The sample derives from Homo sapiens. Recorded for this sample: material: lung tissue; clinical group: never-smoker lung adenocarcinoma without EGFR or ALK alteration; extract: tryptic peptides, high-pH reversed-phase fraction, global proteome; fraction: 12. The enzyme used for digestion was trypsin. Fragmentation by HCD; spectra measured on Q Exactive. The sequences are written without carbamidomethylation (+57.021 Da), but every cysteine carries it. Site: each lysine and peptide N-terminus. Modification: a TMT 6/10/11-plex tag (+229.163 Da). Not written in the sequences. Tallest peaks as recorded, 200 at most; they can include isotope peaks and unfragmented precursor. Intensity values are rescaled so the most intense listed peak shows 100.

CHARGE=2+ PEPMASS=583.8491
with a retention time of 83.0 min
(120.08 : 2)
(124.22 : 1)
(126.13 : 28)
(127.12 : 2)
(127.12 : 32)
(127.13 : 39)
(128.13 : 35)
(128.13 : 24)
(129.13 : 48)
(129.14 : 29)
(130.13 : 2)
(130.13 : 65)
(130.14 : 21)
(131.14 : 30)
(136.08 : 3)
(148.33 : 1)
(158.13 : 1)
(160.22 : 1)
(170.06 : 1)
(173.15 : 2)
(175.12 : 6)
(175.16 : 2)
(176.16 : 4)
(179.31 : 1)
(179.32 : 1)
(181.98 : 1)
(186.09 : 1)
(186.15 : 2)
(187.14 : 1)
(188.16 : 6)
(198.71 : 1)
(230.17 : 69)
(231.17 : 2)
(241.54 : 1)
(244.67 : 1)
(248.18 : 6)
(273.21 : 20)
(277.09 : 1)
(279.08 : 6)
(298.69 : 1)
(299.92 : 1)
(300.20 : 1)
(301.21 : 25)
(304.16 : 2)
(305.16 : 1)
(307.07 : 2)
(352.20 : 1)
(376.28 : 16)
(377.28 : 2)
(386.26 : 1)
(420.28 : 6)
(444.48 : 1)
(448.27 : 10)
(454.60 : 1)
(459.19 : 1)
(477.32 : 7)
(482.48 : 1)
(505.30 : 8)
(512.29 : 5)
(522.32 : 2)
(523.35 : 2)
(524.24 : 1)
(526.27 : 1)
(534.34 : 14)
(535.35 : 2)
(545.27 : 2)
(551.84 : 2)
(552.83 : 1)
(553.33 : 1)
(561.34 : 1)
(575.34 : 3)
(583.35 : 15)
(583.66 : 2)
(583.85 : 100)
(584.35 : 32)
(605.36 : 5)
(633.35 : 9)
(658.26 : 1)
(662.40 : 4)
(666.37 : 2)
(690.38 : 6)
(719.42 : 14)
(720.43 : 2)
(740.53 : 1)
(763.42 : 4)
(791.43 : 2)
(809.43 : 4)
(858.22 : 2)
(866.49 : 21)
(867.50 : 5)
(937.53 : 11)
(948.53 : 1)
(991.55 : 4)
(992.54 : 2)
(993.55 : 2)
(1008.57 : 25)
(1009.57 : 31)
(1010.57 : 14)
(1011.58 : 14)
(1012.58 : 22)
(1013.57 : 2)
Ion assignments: 376.28 is y1 +K; 477.32 is y2 +T; 719.42 is y5 +AGN; 866.49 is y6 +F; 301.21 is b1 +A; 448.27 is b2 +F; 690.38 is b5 +AGN; 791.43 is b6 +T; 273.21 is a1; 420.28 is a2; 763.42 is a6; 575.34 is parent-NH3++; 583.85 is parent++; 120.08 is imm(F); 230.17 is intact tag; 126.13 is reporter ion; 127.12 is reporter ion; 127.12 is reporter ion; 127.13 is reporter ion; 128.13 is reporter ion; 128.13 is reporter ion; 129.13 is reporter ion; 129.14 is reporter ion; 130.13 is reporter ion; 130.13 is reporter ion; 130.14 is reporter ion; 131.14 is reporter ion; 231.17 is intact tag 13C; 377.28 is y1 13C; 584.35 is parent++ 13C; 720.43 is y5 13C; 867.50 is y6 13C
Top hit: AFAGNTK, 0.50; else AFANGTK, 0.15; else AFGANTK, 0.10